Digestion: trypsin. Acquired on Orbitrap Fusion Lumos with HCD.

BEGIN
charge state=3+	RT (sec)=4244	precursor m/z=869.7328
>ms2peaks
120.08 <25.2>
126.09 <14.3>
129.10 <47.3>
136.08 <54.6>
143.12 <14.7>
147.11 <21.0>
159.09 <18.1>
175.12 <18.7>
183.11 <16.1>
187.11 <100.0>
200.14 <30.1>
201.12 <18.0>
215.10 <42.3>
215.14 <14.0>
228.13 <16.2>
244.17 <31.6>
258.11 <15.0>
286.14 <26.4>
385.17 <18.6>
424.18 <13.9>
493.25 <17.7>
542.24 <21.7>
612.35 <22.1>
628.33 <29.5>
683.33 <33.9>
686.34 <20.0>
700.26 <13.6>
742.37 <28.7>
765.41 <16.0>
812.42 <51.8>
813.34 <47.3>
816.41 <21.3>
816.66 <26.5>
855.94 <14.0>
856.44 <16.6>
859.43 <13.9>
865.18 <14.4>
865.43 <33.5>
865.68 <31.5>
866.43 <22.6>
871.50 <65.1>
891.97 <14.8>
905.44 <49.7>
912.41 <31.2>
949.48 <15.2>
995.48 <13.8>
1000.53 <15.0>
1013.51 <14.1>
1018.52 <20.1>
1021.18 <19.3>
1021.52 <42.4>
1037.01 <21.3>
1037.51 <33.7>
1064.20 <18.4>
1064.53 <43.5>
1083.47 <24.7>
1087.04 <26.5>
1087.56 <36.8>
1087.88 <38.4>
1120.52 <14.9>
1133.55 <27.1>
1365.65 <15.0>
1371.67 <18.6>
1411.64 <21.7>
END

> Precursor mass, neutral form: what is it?
It comes to 2606.177 Da, via (m/z − 1.00728) × 3.

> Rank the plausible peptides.
1. HMDMQGIVNGIDYDIYNPATDPK (confidence 99%)

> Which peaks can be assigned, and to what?
136.08 [Y immonium] | 905.44 [y8] | 129.10 [y1-H2O] | 813.34 [b7] | 244.17 [y2] | 912.41 [b8] | 628.33 [y6] | 742.37 [y7] | 1133.55 [y10] | 286.14 [internal GID] | 1083.47 [b10] | 1411.64 [y12] | 542.24 [b10++] | 147.11 [y1] | 1018.52 [y9] | 385.17 [internal PATD] | 700.26 [b6]

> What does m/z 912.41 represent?
mz=912.41; ion=b8; description=the first 8 residues (HMDMQGIV), charge 1+

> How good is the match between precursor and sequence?
Error in ppm: -0.6 (calculated m/z 869.7333).